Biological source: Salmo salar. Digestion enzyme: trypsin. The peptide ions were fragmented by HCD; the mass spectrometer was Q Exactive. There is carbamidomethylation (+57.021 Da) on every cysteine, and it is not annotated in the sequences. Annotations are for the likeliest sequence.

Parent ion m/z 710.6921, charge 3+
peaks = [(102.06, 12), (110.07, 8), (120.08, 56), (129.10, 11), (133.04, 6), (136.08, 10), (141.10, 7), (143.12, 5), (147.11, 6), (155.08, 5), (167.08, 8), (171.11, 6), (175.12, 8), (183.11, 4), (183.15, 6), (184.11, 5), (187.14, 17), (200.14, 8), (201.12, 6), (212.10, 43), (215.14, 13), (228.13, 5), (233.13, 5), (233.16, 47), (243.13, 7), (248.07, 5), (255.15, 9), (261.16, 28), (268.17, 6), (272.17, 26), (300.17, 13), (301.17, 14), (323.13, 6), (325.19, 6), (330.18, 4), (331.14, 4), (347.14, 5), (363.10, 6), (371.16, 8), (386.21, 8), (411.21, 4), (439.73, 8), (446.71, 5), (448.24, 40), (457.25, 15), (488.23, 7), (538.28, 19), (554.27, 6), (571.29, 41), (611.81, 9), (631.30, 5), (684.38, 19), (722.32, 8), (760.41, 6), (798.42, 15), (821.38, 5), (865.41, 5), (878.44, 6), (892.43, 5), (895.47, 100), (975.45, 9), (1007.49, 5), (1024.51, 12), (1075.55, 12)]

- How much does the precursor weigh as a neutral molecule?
  The calculation (m/z − 1.00728) × 3 returns 2129.054 Da.

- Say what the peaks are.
  175.12 (y1 +R); 272.17 (y2 +P); 386.21 (y3 +N); 457.25 (y4 +A); 571.29 (y5 +N); 684.38 (y6 +I); 798.42 (y7 +N); 895.47 (y8 +P); 448.24 (y8^2); 1024.51 (y9 +E); 261.16 (b2 +IF); 722.32 (b6); 892.43 (b8 +VA); 255.15 (y2-NH3); 554.27 (y5-NH3); 878.44 (y8-NH3); 439.73 (y8-NH3^2); 1007.49 (y9-NH3); 975.45 (b9-H2O); 233.16 (a2); 143.12 (internal-VA-CO); 171.11 (internal-VA); 184.11 (internal-PN-CO); 187.14 (internal-TL-CO); 200.14 (internal-NI-CO); 212.10 (internal-PN); 215.14 (internal-TL); 228.13 (internal-NI); 243.13 (internal-LE); 248.07 (internal-SC); 325.19 (internal-PNI); 331.14 (internal-CVA); 347.14 (internal-SCV); 363.10 (internal-DSC); 102.06 (imm(E)); 120.08 (imm(F)); 133.04 (imm(C(cam)))

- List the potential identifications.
  IFVDSCVATLEPNINANPR - near certain, 99%